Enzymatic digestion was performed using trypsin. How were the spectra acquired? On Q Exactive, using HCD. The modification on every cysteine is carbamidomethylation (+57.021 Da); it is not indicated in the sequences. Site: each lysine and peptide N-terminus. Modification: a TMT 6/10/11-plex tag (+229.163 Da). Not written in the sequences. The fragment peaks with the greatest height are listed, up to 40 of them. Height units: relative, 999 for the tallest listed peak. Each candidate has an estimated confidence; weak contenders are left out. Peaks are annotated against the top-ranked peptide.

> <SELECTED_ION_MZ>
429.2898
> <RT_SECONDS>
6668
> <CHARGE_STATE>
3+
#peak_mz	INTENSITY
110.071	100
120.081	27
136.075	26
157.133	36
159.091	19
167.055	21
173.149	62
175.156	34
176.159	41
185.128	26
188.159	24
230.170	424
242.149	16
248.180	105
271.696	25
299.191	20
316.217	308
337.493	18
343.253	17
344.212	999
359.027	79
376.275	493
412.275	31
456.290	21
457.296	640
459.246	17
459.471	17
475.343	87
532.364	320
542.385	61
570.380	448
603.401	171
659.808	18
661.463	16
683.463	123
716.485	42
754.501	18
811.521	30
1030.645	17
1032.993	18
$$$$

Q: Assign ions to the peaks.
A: 376.275: y1 +K, 475.343: y2 +V, 532.364: y3 +G, 603.401: y4 +A, 716.485: y5 +L, 344.212: b1 +N, 457.296: b2 +L, 570.380: b3 +I, 683.463: b4 +L, 754.501: b5 +A, 811.521: b6 +G, 316.217: a1, 542.385: a3, 157.133: internal LA-CO, 185.128: internal LA, 242.149: internal LAG, 230.170: cleaved tag

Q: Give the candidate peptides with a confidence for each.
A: NLILAGVK
How sure: confident, 99%